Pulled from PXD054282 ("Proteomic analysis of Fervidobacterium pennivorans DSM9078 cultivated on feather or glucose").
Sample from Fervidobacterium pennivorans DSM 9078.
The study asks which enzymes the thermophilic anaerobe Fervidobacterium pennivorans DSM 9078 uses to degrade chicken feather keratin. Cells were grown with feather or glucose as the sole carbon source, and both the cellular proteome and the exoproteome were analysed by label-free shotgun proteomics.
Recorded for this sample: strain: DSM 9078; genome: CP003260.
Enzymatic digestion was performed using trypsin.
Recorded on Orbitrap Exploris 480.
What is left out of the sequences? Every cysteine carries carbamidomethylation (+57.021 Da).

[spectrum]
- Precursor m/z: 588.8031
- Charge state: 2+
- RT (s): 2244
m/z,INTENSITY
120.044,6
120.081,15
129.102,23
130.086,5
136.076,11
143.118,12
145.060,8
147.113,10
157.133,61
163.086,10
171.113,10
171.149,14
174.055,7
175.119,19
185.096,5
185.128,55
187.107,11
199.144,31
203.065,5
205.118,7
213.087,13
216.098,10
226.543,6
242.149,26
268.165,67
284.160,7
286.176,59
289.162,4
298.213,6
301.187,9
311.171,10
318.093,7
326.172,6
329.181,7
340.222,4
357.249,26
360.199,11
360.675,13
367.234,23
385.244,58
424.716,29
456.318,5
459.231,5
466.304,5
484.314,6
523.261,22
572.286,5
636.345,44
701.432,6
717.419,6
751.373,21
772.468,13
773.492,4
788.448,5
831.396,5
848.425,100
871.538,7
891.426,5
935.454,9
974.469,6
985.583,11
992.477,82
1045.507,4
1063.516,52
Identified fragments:
y1 +R	175.119
y2 +N	289.162
y3 +A	360.199
y4 +Y	523.261
y5 +L	636.345
y6 +D	751.373
y7 +P	848.425
y7++	424.716
y8 +S	935.454
y9 +G	992.477
y10 +A	1063.516
b2 +IA	185.128
b3 +G	242.149
b4 +S	329.181
y7-NH3	831.396
y8-H2O++	459.231
y9-H2O	974.469
y10-H2O	1045.507
b4-H2O	311.171
a2	157.133
a4	301.187
internal GS	145.060
internal PD	213.087
internal AGS	216.098
internal PDL	326.172
imm(Y)	136.076
First choice: IAGSPDLYANR, firm
Modified residues: none
Calculated monoisotopic mass: 1175.5935 Da
Intensity explained: 54%
Backbone bonds with an ion: 10 of 10
Organism: Fervidobacterium pennivorans
Measured neutral mass: 1175.592 Da
Order not shown by the fragments: none